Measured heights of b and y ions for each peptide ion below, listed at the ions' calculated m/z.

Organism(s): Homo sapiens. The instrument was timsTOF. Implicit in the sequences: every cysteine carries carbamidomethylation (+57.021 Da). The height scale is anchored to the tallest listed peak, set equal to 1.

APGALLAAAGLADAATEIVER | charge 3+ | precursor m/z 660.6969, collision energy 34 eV
226.12;0.187 [b3]  403.23;0.540 [y3]  516.31;0.636 [y4]  523.32;0.342 [b6]
537.77;1.000 [y10++]  594.36;0.749 [b7]  645.36;0.433 [y5]  665.40;0.310 [b8]
736.44;0.802 [b9]  746.40;0.337 [y6]  793.46;0.278 [b10]  817.44;0.898 [y7]
888.48;0.267 [y8]  906.50;0.262 [y19++]  906.54;0.502 [b11]  977.58;0.332 [b12]
1003.51;0.390 [y9]  1074.54;0.310 [y10]  1092.60;0.524 [b13]  1244.65;0.471 [y12]

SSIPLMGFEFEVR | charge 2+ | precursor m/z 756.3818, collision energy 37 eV
288.16;0.719 [b3]  403.23;0.326 [y3]  498.29;1.000 [b5]  550.30;0.570 [y4]
629.33;0.400 [b6]  679.34;0.548 [y5]  686.35;0.533 [b7]  826.41;0.244 [y6]
883.43;0.400 [y7]  1014.47;0.852 [y8]  1127.56;0.519 [y9]  1224.61;0.852 [y10]

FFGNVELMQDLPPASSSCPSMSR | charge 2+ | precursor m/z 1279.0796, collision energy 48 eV
565.28;0.774 [b5]  577.28;0.436 [y5]  911.37;0.314 [y8]  938.44;1.000 [b8]
998.40;0.427 [y9]  1263.55;0.387 [y12]  1376.63;0.403 [y13]

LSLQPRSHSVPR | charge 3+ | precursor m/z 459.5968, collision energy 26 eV
272.17;0.824 [y2]  298.17;0.102 [y5++]  391.73;0.590 [b7++]  460.26;1.000 [b8++]
532.29;0.751 [y9++]  539.32;0.542 [b5]  553.31;0.571 [b10++]  595.33;0.283 [y5]
935.52;0.224 [y8]

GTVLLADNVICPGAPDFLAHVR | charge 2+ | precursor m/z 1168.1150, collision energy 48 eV
484.31;0.719 [b5]  670.38;0.667 [b7]  742.44;0.412 [y6]  883.49;0.316 [b9]
954.52;0.570 [y8]  996.57;0.605 [b10]  1025.55;1.000 [y9]  1156.60;0.316 [b11]
1339.66;0.491 [y12]  1381.71;0.482 [b14]  1452.74;0.219 [y13]

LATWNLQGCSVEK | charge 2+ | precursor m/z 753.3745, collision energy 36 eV
276.16;0.406 [y2]  286.18;1.000 [b3]  375.22;0.543 [y3]  462.26;0.362 [y4]
472.26;0.783 [b4]  586.30;0.681 [b5]  679.31;0.572 [y6]  699.38;0.935 [b6]
807.37;0.790 [y7]  827.44;0.203 [b7]  920.45;0.833 [y8]  1034.49;0.515 [y9]
1220.57;0.442 [y10]  1321.62;0.283 [y11]

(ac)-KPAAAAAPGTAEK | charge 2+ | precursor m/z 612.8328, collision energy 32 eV
276.16;0.599 [y2]  347.19;0.628 [y3]  410.24;0.331 [b4]  448.24;1.000 [y4]
552.31;0.552 [b6]  623.35;0.564 [b7]  720.40;0.291 [b8]  744.39;0.802 [y8]
777.43;0.244 [b9]  878.47;0.331 [b10]  886.46;0.337 [y10]  949.51;0.180 [b11]
957.50;0.366 [y11]  1078.55;0.233 [b12]

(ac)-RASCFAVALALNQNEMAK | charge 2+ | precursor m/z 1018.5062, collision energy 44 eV
735.32;0.309 [b6]  834.38;0.320 [y7]  834.39;0.200 [b7]  947.46;0.356 [y8]
1018.50;0.342 [y9]  1018.51;1.000 [b9]  1202.62;0.156 [y11]  1202.64;0.320 [b11]
1558.78;0.098 [b14]

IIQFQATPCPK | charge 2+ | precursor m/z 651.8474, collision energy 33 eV
227.18;0.255 [b2]  244.17;0.367 [y2]  355.23;0.484 [b3]  404.20;0.468 [y3]
501.25;0.415 [y4]  502.30;0.458 [b4]  602.30;0.548 [y5]  630.36;0.266 [b5]
673.33;0.883 [y6]  701.40;0.303 [b6]  801.39;0.245 [y7]  948.46;1.000 [y8]
1059.53;0.298 [b9]  1076.52;0.410 [y9]  1189.60;0.362 [y10]

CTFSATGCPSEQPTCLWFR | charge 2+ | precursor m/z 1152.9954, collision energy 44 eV
508.27;0.537 [y3]  567.22;0.926 [b5]  885.32;0.852 [b8]  979.48;1.000 [y7]
1326.51;0.537 [b12]  1420.67;0.704 [y11]  1637.72;0.648 [y13]

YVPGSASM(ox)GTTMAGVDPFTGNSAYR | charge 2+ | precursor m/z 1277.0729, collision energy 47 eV
768.36;0.788 [y7]  1012.48;0.638 [y9]  1127.51;0.625 [y10]  1226.58;1.000 [y11]
1426.63;0.462 [b15]  1541.66;0.587 [b16]

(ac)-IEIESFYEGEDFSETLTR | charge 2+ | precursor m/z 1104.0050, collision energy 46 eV
389.25;0.793 [y3]  398.23;0.446 [b3]  490.30;0.967 [y4]  527.27;1.000 [b4]
614.30;0.347 [b5]  706.37;0.901 [y6]  761.37;0.273 [b6]  853.44;0.703 [y7]
924.43;0.380 [b7]  968.47;0.653 [y8]  1154.53;0.413 [y10]  1446.64;0.430 [y12]

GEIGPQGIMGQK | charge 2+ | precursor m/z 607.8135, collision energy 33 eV
275.17;0.818 [y2]  332.19;0.568 [y3]  357.18;0.295 [b4]  454.23;0.131 [b5]
463.23;0.631 [y4]  576.32;0.352 [y5]  582.29;0.375 [b6]  633.34;1.000 [y6]
752.39;0.233 [b8]  761.40;0.540 [y7]  858.45;0.920 [y8]  883.43;0.284 [b9]
915.47;0.983 [y9]  1028.56;0.477 [y10]

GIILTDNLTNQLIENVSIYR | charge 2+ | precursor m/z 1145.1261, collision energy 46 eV
284.20;0.890 [b3]  338.18;0.816 [y2]  538.30;0.544 [y4]  751.41;0.360 [y6]
840.48;0.824 [b8]  880.45;0.360 [y7]  941.53;1.000 [b9]  1106.62;0.353 [y9]
1348.72;0.250 [y11]  1449.77;0.757 [y12]